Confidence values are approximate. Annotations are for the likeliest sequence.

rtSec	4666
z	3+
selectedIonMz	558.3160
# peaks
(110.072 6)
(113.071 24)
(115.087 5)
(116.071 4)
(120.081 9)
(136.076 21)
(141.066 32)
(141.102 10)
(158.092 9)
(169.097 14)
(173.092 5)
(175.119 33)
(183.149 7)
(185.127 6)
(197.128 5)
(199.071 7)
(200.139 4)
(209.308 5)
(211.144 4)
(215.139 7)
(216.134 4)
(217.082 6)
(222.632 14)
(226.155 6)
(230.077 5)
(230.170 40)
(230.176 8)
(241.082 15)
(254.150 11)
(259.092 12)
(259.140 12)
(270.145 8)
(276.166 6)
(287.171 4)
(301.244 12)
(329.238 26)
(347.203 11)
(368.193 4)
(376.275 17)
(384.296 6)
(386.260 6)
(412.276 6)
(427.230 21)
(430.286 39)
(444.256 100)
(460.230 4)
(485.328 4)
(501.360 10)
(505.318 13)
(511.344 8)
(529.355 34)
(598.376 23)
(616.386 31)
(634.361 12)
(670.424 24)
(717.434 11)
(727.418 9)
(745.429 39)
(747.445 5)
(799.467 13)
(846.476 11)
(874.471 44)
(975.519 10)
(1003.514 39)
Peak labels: y1 +R 175.119, y2 +T 276.166, y3 +A 347.203, y4 +P 444.256, y4++ 222.632, y6 +IL 670.424, y7 +E 799.467, b1 +[TMT6plex]-V 329.238, b2 +T 430.286, b3 +V 529.355, b4 +S 616.386, b5 +E 745.429, b6 +E 874.471, b7 +E 1003.514, y1-NH3 158.092, y2-NH3 259.140, y4-NH3 427.230, b2-H2O 412.276, b3-H2O 511.344, b4-H2O 598.376, b5-H2O 727.418, a1 301.244, a3 501.360, a5 717.434, a6 846.476, a7 975.519, internal-PA-CO 141.102, internal-PA 169.097, internal-AT 173.092, internal-LP-CO 183.149, internal-SE-H2O 199.071, internal-LP 211.144, internal-SE 217.082, internal-EE-H2O 241.082, internal-EE 259.092, internal-PAT 270.145, cleaved tag 230.170
Proposed sequence: [TMT6plex]-VTVSEEEILPATR - 99%
PTMs: a TMT 6/10/11-plex tag on the N-terminus | Precursor error: +0.9 ppm | Matched intensity: 75% | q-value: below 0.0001 | Taxon: Homo sapiens

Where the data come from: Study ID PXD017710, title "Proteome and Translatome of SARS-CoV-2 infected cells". Biological source: Homo sapiens. Conditions of this sample: run type: fraction series; material: cells; fraction: 2. The protease here was trypsin. Recorded with HCD fragmentation (instrument: Q Exactive HF).